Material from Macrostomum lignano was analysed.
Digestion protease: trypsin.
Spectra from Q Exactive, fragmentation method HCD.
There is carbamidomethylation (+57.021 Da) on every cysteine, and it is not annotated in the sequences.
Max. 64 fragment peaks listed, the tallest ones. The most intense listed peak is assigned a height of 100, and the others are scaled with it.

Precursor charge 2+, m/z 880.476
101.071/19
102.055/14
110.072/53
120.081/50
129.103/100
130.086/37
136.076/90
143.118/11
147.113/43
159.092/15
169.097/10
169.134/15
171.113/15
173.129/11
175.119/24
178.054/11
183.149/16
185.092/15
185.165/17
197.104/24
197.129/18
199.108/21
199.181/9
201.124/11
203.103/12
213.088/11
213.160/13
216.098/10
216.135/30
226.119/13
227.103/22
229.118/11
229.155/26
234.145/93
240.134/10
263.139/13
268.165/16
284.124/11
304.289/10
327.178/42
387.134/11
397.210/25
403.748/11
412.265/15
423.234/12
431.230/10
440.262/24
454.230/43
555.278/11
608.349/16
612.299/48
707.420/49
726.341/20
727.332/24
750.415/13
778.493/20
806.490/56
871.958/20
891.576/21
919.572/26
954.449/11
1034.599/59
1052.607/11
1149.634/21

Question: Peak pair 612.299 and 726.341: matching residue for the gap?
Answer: The residue mass of asparagine (N) is 114.043, which matches the gap of 114.042.

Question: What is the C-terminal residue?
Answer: Lysine [K].

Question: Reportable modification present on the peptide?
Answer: Yep: acetylation on the N-terminus.

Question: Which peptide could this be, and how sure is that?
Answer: [Acetyl]-AGRLPAVVIDNGTGYSK
Confidence in the match: 90%

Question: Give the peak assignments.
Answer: 129.103 = y(1)-H2O, 130.086 = y(1)-NH3, 136.076 = Imm-Y, 143.118 = internal AV-CO, 147.113 = y(1), 169.097 = internal PA, 171.113 = internal AV, 185.165 = internal VI-CO, 201.124 = internal ID-CO, 213.160 = internal VI, 216.098 = internal GTG, 216.135 = y(2)-H2O, 229.118 = internal ID, 234.145 = y(2), 268.165 = internal PAV, 327.178 = b(3), 397.210 = y(3), 403.748 = b(8)++, 412.265 = a(4), 423.234 = b(4)-NH3, 440.262 = b(4), 454.230 = y(4), 555.278 = y(5), 608.349 = b(6), 612.299 = y(6), 707.420 = b(7), 726.341 = y(7), 778.493 = a(8), 806.490 = b(8), 871.958 = precursor-NH3++, 891.576 = a(9), 919.572 = b(9), 954.449 = y(9), 1034.599 = b(10)

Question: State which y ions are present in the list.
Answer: y1, y2, y3, y4, y5, y6, y7 and y9.

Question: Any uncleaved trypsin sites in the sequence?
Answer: 1 altogether: after R3.

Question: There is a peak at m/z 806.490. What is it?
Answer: m/z 806.490: b(8), the first 8 residues (AGRLPAVV), charge 1+.

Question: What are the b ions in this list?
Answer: b3, b4, b6, b7, b8, b9 and b10.